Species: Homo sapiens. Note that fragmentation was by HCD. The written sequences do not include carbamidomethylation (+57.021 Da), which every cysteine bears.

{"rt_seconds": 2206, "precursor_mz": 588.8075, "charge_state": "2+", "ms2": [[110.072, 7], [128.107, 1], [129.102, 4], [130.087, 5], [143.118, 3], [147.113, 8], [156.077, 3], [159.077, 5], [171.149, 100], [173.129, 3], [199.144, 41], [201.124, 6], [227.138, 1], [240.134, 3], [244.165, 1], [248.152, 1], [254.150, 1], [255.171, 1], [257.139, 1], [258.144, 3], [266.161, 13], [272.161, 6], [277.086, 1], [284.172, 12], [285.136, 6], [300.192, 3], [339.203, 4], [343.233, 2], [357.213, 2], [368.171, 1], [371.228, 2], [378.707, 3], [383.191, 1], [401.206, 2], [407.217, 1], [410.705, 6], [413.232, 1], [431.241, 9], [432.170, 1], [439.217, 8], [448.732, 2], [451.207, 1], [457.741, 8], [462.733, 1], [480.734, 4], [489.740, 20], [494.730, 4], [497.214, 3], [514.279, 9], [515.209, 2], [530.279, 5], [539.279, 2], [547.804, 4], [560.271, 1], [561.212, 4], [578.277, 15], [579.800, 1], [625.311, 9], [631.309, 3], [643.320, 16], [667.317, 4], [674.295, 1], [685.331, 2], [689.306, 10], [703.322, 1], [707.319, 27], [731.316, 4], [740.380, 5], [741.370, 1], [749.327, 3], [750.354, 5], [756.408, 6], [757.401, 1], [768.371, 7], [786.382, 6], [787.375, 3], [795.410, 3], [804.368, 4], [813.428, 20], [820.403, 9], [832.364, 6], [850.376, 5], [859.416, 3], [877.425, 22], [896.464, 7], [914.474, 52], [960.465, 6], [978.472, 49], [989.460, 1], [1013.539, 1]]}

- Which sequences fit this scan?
  VVTGIEM[Oxidation]FHK
How sure: 99%

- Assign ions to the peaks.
  110.072 imm H
129.102 y1-H2O
130.087 y1-NH3
147.113 y1
159.077 int TG
171.149 a2
173.129 int VT-CO
199.144 b2
201.124 int VT
240.134 int VTG-H2O
254.150 int TGI-H2O
257.139 int FH-CO
258.144 int VTG
266.161 y2-H2O
272.161 int TGI
277.086 int EM[Oxidation]
284.172 y2
285.136 int FH
300.192 b3
339.203 b4-H2O
357.213 b4
371.228 int VTGI
378.707 y6-CH4SO++
401.206 int TGIE
407.217 y7-CH4SO++
410.705 y6++
413.232 y3-H2O
431.241 y3
432.170 int M[Oxidation]FH
439.217 y7++
457.741 y8-CH4SO++
480.734 y8-H2O++
489.740 y8++
514.279 y4-CH4SO
539.279 y9++
561.212 int EM[Oxidation]FH
578.277 y4
579.800 p-H2O++
643.320 y5-CH4SO
689.306 y5-H2O
707.319 y5
756.408 y6-CH4SO
813.428 y7-CH4SO
820.403 y6
859.416 y7-H2O
877.425 y7
914.474 y8-CH4SO
960.465 y8-H2O
978.472 y8
1013.539 y9-CH4SO

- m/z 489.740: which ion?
  Ion: y8++. m/z: 489.740. Corresponds to the last 8 residues (TGIEMFHK), charge 2+.

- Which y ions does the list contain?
  y1, y2, y3, y4, y5, y6, y7, y8 and y9.